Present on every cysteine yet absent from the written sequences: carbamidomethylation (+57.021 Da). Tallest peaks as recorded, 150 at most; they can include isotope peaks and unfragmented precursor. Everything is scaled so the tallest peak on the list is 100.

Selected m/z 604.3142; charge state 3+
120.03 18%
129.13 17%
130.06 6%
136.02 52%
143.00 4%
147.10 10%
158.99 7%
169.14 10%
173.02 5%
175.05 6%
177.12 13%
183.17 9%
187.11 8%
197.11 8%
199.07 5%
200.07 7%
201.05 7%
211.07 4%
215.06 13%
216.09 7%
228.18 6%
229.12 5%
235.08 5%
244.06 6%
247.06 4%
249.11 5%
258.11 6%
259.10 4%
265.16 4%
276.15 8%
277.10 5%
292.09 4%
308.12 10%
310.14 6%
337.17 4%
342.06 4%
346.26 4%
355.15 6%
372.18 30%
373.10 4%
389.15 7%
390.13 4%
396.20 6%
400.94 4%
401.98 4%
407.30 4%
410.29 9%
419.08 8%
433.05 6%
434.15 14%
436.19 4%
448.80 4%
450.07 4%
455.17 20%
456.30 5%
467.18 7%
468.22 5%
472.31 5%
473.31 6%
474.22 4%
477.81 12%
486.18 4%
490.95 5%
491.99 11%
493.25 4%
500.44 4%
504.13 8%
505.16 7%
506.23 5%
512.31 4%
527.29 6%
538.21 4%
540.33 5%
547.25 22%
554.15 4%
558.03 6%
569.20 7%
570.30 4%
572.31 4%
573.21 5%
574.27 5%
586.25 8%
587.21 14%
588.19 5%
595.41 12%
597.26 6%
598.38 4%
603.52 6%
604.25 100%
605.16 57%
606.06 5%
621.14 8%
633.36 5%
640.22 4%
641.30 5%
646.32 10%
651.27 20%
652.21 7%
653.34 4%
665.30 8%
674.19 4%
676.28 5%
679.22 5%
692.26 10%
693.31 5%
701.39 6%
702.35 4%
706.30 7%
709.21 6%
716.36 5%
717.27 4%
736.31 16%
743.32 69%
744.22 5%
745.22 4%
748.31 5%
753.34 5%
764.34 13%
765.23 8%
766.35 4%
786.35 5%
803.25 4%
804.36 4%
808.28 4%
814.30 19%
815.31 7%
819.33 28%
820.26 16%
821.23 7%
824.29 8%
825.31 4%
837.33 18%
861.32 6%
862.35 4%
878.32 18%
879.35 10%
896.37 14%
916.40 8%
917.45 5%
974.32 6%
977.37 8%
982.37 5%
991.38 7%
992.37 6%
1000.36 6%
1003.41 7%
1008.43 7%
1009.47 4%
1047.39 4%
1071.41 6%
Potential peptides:
1. SKFEEAQLNLFDLEK (99%)
Mods: none
Theoretical neutral mass: 1809.9149 Da
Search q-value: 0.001
Protein match: Uncharacterized protein (A0A913XP83)
Position in protein: 52-66
Taxon: Exaiptasia diaphana
Fragment annotation:
ion	m/z
y5	651.27
y7	878.32
F immonium	120.03
y6	764.34
y1	147.10
y7 13C	879.35
b6	692.26
b5	621.14
y4	504.13
b14-17^2 or b14-18^2	824.29
y2	276.15
y6 13C	765.23
y8	991.38
b8^2	467.18
y3	389.15
y5 13C	652.21
b6 13C	693.31
y4-18	486.18
b6-18	674.19
b9	1047.39

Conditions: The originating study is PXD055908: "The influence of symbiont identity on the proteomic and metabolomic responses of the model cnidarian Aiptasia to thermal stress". Sample: Exaiptasia diaphana. Recorded for this sample: material: host tissue fraction (symbionts removed). Proteolysis was carried out with trypsin. Fragmentation by HCD; spectra measured on Orbitrap Fusion Lumos. Fragment m/z values are accurate only to about 0.5.